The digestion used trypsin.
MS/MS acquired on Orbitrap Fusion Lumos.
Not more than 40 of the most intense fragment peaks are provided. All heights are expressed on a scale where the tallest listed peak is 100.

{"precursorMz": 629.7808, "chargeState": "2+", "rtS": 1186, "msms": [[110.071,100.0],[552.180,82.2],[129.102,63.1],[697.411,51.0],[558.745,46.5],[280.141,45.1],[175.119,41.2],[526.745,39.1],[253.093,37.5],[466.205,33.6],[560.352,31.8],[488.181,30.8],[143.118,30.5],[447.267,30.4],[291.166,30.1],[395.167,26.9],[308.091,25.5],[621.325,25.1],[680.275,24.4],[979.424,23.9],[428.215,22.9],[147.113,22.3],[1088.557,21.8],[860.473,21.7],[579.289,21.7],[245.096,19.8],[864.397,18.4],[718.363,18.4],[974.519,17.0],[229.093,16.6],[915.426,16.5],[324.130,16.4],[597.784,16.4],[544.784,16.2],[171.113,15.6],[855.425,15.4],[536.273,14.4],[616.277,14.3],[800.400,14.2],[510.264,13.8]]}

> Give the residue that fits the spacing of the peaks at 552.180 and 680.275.
Difference 128.095, in line with lysine (K) (residue mass 128.095).

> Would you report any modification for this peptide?
Yes, as follows: oxidation on M9 and carbamidomethylation on C10.

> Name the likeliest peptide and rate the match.
#1 AAHDAIKPM(ox)C(cam)E [fairly confident]

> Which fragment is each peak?
imm(H) 110.071
b3 280.141
y2 308.091
AHD internal 324.130
b4 395.167
b5 466.205
y4-64 488.181
y9-64^2 526.745
y4 552.180
y9^2 558.745
b6 579.289
prec-64^2 597.784
y5-64 616.277
y5 680.275
y7-64 800.400
y7 864.397
y8-64 915.426
y8 979.424

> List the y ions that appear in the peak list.
y2, y4, y5, y7, y8 and y9.

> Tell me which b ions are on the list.
b3, b4, b5 and b6.

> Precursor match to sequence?
theoretical_mz=629.7814; error=-0.9 ppm.

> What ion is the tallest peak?
m/z: 110.071 | Ion: imm(H) | Description: the immonium ion of histidine